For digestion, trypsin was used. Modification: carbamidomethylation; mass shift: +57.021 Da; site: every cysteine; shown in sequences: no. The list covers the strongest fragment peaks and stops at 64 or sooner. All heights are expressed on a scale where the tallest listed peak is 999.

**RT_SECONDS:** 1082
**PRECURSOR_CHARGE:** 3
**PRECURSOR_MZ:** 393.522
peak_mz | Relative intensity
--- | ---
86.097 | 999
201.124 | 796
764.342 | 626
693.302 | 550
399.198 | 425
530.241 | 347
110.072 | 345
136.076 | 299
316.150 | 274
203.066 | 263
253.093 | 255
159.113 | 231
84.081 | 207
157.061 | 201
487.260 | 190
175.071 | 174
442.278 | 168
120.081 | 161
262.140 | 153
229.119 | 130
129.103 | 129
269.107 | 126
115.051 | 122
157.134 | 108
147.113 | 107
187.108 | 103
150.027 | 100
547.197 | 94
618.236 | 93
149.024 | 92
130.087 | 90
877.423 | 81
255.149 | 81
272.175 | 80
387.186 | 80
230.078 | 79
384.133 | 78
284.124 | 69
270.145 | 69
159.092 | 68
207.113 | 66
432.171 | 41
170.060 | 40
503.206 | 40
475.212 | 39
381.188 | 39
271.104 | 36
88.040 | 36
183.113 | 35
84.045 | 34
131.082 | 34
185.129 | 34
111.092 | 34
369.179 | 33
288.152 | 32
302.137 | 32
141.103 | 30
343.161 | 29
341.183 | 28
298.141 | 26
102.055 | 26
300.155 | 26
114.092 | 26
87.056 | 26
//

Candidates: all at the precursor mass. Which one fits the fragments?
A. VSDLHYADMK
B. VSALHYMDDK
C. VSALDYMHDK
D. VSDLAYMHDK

(D)

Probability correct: 0.99
Peaks accounted for: 84.081 -> imm K-NH3 | 86.097 -> imm L/I | 88.040 -> imm D | 110.072 -> imm H | 129.103 -> y1-H2O | 130.087 -> y1-NH3 | 136.076 -> imm Y | 147.113 -> y1 | 157.134 -> internal-LA-CO | 159.113 -> a2 | 175.071 -> internal-SD-CO | 185.129 -> internal-LA | 187.108 -> b2 | 201.124 -> internal-DL-CO | 203.066 -> internal-SD | 229.119 -> internal-DL | 253.093 -> internal-HD | 262.140 -> y2 | 269.107 -> internal-MH | 284.124 -> b3-H2O | 298.141 -> internal-SDL-H2O | 300.155 -> internal-DLA | 302.137 -> b3 | 316.150 -> internal-SDL | 381.188 -> y3-H2O | 384.133 -> internal-MHD | 387.186 -> internal-SDLA | 399.198 -> y3 | 432.171 -> internal-YMH | 503.206 -> internal-AYMH | 530.241 -> y4 | 547.197 -> internal-YMHD | 693.302 -> y5 | 764.342 -> y6 | 877.423 -> y7